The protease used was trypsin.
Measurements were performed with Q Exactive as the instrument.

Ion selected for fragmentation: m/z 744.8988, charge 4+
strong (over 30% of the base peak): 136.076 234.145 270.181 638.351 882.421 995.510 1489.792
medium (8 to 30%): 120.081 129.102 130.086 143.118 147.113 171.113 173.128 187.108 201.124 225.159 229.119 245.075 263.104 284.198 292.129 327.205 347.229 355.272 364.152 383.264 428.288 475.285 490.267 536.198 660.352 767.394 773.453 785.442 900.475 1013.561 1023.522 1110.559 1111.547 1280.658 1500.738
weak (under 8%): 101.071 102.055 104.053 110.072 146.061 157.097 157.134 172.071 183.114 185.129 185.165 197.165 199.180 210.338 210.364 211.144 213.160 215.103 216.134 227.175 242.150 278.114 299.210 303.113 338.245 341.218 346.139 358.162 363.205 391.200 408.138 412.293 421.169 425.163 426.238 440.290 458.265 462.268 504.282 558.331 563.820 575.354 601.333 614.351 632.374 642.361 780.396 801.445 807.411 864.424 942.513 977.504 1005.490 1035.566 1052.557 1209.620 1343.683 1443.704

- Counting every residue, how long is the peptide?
  Length: 28 residues.

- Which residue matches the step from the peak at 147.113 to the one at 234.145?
  Difference 87.032, in line with serine (S) (residue mass 87.032).

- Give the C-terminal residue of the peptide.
  K = lysine.

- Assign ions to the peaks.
  147.113 y1 +K, 234.145 y2 +S, 347.229 y3 +I, 475.285 y4 +Q, 638.351 y5 +Y, 767.394 y6 +E, 882.421 y7 +D, 995.510 y8 +L, 157.097 b2 +VG, 270.181 b3 +I, 383.264 b4 +L, 440.290 b5 +G, 773.453 b8 +YGL, 130.086 y1-NH3, 216.134 y2-H2O, 458.265 y4-NH3, 642.361 b7-H2O, 129.102 a2, 355.272 a4, 412.293 a5, 143.118 int GI-CO, 171.113 int GI, 173.128 int LS-CO, 183.114 int LS-H2O, 185.165 int VL-CO, 187.108 int SV, 199.180 int IL-CO, 201.124 int LS, 211.144 int PL, 213.160 int VL, 215.103 int DV, 227.175 int IL, 229.119 int LD, 242.150 int QI, 245.075 int DE, 278.114 int GYG, 284.198 int GIL, 292.129 int YQ, 341.218 int GILG, 358.162 int LDE, 391.200 int LGYG, 408.138 int DEY, 421.169 int EYQ, 536.198 int DEYQ, 101.071 immonium Q, 102.055 immonium E, 110.072 immonium H, 120.081 immonium F, 136.076 immonium Y

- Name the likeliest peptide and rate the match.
  VGILGYGLSGSVFHGPLLDVLDEYQISK
P(correct): 0.99

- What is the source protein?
  scyllo-inositol 2-dehydrogenase (NADP(+)) IolW (iolW, O32223), residues 16 to 43.

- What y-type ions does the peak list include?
  y1, y2, y3, y4, y5, y6, y7 and y8.

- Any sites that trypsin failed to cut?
  No missed sites.

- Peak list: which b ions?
  b2, b3, b4, b5 and b8.